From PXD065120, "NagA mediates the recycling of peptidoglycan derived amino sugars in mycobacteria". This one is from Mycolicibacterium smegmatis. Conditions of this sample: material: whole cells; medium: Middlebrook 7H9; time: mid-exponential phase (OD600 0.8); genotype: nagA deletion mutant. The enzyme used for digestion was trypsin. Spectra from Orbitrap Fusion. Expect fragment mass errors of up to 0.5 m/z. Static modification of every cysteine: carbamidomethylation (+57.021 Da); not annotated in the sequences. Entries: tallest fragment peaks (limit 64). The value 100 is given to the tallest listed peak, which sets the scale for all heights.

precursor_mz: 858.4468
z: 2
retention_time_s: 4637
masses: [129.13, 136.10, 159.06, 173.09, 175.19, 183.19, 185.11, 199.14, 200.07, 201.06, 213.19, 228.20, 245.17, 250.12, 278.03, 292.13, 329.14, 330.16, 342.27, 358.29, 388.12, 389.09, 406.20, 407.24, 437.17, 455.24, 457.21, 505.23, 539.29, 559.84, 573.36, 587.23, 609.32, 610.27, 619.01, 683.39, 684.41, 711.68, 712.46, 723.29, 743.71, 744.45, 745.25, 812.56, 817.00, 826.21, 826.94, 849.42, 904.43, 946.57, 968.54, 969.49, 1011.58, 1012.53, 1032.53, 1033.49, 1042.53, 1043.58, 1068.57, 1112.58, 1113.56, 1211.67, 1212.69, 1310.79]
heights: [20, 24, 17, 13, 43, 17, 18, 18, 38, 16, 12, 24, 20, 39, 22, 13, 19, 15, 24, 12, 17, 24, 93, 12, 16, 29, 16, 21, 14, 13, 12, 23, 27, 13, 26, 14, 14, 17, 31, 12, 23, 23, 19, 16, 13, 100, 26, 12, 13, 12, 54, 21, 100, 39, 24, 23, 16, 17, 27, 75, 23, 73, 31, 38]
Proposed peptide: NYQVVTPTAWNIGPR
ID confidence: 99%
Molecular formula: C78H118N22O22
Calculated monoisotopic mass: 1714.8791 Da
Mass error: -0.0 ppm
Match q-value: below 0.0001
Source protein: Hydrogenase-2, large subunit (hybC, A0QUM7)
Species: Mycolicibacterium smegmatis
Observed mass: 1714.879 Da
Order taken from the database: N1-Y2, P7-I12, G13-P14
Peak identities: Imm-Y = 136.10 | Imm-W = 159.06 | y1 = 175.19 | a2 = 250.12 | b2 = 278.03 | y3 = 329.14 | b3-H2O = 388.12 | b3-NH3 = 389.09 | b3 = 406.20 | b3 M+1 = 407.24 | b4 = 505.23 | y5-NH3 = 539.29 | b5-NH3 = 587.23 | p-H2O²⁺ = 849.42 | a9 = 946.57 | y9 = 1011.58 | y9 M+1 = 1012.53 | y10 = 1112.58 | y10 M+1 = 1113.56 | y11 = 1211.67 | y11 M+1 = 1212.69 | y12 = 1310.79